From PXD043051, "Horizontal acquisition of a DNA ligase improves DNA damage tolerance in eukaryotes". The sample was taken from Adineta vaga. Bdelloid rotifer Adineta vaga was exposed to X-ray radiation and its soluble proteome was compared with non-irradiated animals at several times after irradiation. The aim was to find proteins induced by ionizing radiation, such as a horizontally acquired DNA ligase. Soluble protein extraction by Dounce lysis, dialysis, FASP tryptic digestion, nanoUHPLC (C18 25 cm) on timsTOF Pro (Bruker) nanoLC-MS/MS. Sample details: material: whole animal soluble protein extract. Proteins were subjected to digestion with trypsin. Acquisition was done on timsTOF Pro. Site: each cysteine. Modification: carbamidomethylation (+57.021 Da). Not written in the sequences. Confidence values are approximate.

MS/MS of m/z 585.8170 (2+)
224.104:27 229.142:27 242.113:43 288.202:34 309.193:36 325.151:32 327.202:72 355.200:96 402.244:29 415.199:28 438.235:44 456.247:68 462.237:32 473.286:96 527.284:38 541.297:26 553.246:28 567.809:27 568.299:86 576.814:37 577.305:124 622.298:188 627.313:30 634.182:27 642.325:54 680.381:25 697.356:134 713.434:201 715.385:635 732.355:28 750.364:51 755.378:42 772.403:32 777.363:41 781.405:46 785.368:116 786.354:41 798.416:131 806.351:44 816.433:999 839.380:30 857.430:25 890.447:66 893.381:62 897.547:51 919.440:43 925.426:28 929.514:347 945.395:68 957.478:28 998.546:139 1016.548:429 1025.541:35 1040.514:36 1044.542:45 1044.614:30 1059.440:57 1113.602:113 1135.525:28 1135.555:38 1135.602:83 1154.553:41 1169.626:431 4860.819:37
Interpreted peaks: 224.104 b3-H2O+, 242.113 b3+, 288.202 y2+, 327.202 a4+, 355.200 b4+, 402.244 y3+, 438.235 b5-H2O+, 456.247 b5+, 473.286 y4+, 527.284 internal PSLTQ, 576.814 parent-H2O++, 577.305 parent-NH3++, 715.385 y6+, 798.416 y7-H2O+, 816.433 y7+, 929.514 y8+, 998.546 y9-H2O+, 1016.548 y9+, 1113.602 y10+
Candidate peptides:
#1 GPSLTQNANIR, 0.99
Error: +3.6 ppm
Cleavages seen: 8 of 10
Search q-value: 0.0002
Observed mass: 1169.619 Da
Order not fixed by the main ion series: Q6-N7, I10-R11